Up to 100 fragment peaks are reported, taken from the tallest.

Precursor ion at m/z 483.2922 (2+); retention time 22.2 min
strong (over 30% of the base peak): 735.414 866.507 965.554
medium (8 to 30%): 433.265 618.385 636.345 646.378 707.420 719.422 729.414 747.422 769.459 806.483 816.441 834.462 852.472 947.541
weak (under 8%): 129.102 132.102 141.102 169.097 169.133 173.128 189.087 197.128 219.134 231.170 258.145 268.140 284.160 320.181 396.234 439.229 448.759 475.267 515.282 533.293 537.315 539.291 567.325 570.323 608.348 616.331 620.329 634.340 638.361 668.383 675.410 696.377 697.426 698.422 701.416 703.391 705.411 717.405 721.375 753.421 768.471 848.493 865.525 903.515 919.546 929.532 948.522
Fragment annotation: 132.102: y1 +L; 231.170: y2 +V; 570.323: y5 +TTH; 698.422: y6 +K; 769.459: y7 +A; 866.507: y8 +P; 197.128: b2 +VP; 735.414: b7; 848.493: y8-H2O; 717.405: b7-H2O; 169.133: a2; 707.420: a7; 439.229: int TTHV; 636.345: int PAKTTH
Best match: VPAKTTHVL
Confidence: 0.99
Mods: none | Chemical formula: C44H76N12O12 | Error: -0.7 ppm | Share of listed intensity explained: 34% | Protein: MICOS complex subunit MIC27 (APOOL, Q6UXV4) | Residues: 209-217 | Neutral mass: 964.570 Da | Residues the ladder does not order: T5-H7

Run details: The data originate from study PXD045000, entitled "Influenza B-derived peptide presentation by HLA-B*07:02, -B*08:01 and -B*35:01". Derived from Homo sapiens. Recorded for this sample: strain: C1R.B*07:02; material: B-lymphoblastoid cells; genotype: transfected with HLA-B*07:02; treatment: uninfected; extract: HLA class I peptides immunopurified with W6/32 antibody; fraction: pool 1. Was there a digestion step? No, the peptides were measured without protease treatment. Acquired on Q Exactive.